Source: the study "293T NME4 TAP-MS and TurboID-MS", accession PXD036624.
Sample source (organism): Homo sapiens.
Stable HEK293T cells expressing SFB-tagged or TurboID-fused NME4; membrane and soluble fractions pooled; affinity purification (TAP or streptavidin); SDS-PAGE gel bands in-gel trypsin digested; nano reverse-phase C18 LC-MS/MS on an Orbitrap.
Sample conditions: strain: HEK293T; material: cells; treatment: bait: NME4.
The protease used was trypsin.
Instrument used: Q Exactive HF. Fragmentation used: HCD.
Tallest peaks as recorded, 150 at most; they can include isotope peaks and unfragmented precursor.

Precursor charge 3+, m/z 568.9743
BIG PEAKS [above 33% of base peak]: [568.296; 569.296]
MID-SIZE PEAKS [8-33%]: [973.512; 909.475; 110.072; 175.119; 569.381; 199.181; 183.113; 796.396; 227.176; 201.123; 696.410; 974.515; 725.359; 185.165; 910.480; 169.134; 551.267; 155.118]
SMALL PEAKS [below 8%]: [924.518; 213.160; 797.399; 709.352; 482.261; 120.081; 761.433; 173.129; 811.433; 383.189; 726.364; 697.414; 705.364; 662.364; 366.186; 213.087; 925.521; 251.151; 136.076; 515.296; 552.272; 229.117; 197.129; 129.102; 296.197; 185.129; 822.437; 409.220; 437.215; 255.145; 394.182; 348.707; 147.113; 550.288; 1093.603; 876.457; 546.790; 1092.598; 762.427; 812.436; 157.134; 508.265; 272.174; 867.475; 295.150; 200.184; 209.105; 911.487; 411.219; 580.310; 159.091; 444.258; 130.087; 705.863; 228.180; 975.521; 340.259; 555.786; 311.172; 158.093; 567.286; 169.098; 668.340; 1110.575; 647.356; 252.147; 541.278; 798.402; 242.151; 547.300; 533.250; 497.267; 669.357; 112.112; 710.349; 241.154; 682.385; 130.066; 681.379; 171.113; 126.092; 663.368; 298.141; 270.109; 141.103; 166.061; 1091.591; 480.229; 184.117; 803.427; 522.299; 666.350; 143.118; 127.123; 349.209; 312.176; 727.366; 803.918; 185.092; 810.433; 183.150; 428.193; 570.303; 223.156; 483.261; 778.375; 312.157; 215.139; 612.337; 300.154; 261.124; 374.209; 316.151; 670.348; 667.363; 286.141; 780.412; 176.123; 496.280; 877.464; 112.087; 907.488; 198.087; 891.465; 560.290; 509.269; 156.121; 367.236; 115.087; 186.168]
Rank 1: [Delta:H(2)C(2)]-VGLADLHPDVFATAPR
Chance of being right: 0.90
Theoretical neutral mass: 1703.8995 Da
Error: +0.9 ppm
Explained intensity: 25%
Bond coverage: 14 of 15
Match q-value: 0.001
Species: Homo sapiens
Neutral mass: 1703.901 Da
Fragment matches:
- 175.119: y(1) +R
- 272.174: y(2) +P
- 444.258: y(4) +TA
- 515.296: y(5) +A
- 662.364: y(6) +F
- 761.433: y(7) +V
- 876.457: y(8) +D
- 973.512: y(9) +P
- 1110.575: y(10) +H
- 555.786: y(10)++
- 612.337: y(11)++ +L
- 705.364: y(13)++ +AD
- 126.092: b(1) +[Delta:H(2)C(2)]-V
- 183.113: b(2) +G
- 296.197: b(3) +L
- 367.236: b(4) +A
- 482.261: b(5) +D
- 158.093: y(1)-NH3
- 255.145: y(2)-NH3
- 546.790: y(10)-H2O++
- 155.118: a(2)
- 242.151: GLA internal
- 300.154: LAD internal
- 312.157: PDV internal
- 437.215: ADLH internal
- 110.072: imm(H)
- 112.087: imm(R-NH3)
- 120.081: imm(F)
- 156.121: a(2) isotope
- 176.123: y(1) isotope
- 184.117: b(2) isotope
- 483.261: b(5) isotope
- 663.368: y(6) isotope
- 705.863: y(13)++ isotope
- 877.464: y(8) isotope
- 974.515: y(9) isotope
- 975.521: y(9) 2nd isotope